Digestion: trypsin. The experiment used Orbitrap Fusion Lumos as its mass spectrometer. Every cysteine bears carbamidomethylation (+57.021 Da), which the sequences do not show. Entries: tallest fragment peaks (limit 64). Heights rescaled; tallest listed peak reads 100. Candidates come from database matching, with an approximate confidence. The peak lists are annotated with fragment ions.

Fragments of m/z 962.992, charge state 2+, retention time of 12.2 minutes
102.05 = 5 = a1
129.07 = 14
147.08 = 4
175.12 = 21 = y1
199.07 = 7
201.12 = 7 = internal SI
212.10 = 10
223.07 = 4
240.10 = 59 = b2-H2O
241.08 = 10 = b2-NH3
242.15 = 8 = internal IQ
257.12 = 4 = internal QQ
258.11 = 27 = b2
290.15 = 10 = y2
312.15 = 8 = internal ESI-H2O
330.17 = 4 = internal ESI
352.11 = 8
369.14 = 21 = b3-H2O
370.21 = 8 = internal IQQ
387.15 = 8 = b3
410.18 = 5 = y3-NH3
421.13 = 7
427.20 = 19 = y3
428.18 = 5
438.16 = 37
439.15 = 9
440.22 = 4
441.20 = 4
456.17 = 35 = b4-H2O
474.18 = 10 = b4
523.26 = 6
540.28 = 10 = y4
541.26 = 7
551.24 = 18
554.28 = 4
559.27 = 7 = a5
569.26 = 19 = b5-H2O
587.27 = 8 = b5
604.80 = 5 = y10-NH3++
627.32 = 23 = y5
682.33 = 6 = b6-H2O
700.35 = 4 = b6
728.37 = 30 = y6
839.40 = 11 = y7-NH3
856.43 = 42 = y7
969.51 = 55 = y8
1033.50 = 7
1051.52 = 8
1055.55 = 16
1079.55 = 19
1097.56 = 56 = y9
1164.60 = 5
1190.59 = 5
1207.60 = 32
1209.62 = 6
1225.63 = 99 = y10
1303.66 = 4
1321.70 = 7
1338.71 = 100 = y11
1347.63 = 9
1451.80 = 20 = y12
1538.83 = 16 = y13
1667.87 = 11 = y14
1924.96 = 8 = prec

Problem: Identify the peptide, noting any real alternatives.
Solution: EQESIIQQLQTSLHDR
Conf.: confident

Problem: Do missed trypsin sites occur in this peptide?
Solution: Missed cleavages: none.

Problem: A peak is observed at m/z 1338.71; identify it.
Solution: The ion y11 gives the peak at m/z 1338.71; it corresponds to the last 11 residues (IQQLQTSLHDR), charge 1+.

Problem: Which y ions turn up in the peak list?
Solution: y1, y2, y3, y4, y5, y6, y7, y8, y9, y10, y11, y12, y13 and y14.